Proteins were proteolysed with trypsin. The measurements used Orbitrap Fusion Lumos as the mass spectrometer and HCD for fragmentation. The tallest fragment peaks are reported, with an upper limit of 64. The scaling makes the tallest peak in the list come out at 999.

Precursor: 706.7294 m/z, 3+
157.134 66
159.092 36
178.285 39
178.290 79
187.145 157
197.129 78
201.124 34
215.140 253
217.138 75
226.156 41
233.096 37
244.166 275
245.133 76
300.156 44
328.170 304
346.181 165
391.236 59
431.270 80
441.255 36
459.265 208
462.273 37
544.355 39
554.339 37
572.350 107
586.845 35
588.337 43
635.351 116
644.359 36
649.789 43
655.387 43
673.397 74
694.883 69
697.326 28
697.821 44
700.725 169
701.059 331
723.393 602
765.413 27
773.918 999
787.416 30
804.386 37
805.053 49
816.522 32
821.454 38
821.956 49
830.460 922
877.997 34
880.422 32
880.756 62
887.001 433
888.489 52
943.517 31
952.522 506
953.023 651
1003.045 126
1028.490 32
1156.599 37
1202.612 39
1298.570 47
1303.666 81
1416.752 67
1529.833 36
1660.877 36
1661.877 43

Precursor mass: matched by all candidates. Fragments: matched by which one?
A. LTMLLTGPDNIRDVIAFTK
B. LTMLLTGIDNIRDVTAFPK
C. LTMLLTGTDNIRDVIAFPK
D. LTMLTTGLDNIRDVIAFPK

Option C.

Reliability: 0.99
Fragment matches: 187.145 a2; 197.129 b2-H2O; 215.140 b2; 217.138 internal ML-CO; 226.156 y2-H2O; 233.096 internal TM; 244.166 y2; 245.133 internal ML; 328.170 b3-H2O; 346.181 b3; 391.236 y3; 431.270 a4; 441.255 b4-H2O; 459.265 b4; 462.273 y4; 544.355 a5; 554.339 b5-H2O; 572.350 b5; 586.845 y10^2+; 635.351 y11-H2O^2+; 644.359 y11^2+; 655.387 b6-H2O; 673.397 b6; 694.883 y12^2+; 700.725 p-H2O^3+; 701.059 p-NH3^3+; 723.393 y13^2+; 773.918 y14^2+; 821.454 y15-H2O^2+; 821.956 y15-H2O^2+ 13C; 830.460 y15^2+; 877.997 y16-H2O^2+; 887.001 y16^2+; 943.517 y17-H2O^2+; 952.522 y17^2+; 953.023 y17^2+ 13C; 1003.045 y18^2+; 1156.599 b11-NH3